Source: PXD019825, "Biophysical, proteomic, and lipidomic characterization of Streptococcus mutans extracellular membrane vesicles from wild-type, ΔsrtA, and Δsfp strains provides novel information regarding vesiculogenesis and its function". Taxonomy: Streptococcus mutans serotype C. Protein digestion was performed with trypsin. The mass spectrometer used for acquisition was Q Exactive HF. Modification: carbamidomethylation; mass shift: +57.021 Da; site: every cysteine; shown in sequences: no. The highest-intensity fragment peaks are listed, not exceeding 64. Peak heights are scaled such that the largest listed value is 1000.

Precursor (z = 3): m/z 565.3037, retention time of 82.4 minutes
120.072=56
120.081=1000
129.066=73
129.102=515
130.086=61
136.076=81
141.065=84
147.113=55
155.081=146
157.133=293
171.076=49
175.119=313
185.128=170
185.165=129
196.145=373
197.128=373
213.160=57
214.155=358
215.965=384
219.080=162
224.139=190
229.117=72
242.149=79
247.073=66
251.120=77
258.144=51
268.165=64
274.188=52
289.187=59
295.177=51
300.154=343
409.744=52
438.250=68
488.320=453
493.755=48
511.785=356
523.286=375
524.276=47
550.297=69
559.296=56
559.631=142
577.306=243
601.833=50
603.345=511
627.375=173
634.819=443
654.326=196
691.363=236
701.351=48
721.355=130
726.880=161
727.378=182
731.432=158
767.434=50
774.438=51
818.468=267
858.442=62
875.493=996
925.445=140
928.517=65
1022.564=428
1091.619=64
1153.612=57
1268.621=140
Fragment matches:
y1 +R: 175.119
y4 +SII: 488.320
y5 +D: 603.345
y6 +K: 731.432
y7 +S: 818.468
y7²⁺: 409.744
y8 +G: 875.493
y8²⁺: 438.250
y9 +F: 1022.564
y9²⁺: 511.785
y10 +M: 1153.612
y10²⁺: 577.306
y11 +D: 1268.621
y11²⁺: 634.819
y12²⁺ +L: 691.363
y13²⁺ +A: 726.880
b2 +QL: 242.149
b2-H2O: 224.139
b3-H2O: 295.177
b5-H2O: 523.286
b5-NH3: 524.276
b6-H2O: 654.326
a2: 214.155
prec-H2O³⁺: 559.296
prec-NH3³⁺: 559.631
internal-LA-CO: 157.133
internal-LA: 185.128
internal-DM-CO: 219.080
internal-LD: 229.117
internal-DM: 247.073
internal-ALD: 300.154
imm F: 120.081
y13²⁺+i: 727.378
Peptide: QLALDMFGSKDSIIR (very high, 99%)
Mods: none
Calculated mass: 1692.8869 Da
Explained intensity: 70%
Cleavages seen: 11 of 14
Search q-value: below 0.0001
Protein's organism: Streptococcus mutans
Order not fixed by the main ion series: Q1-L2, S12-I14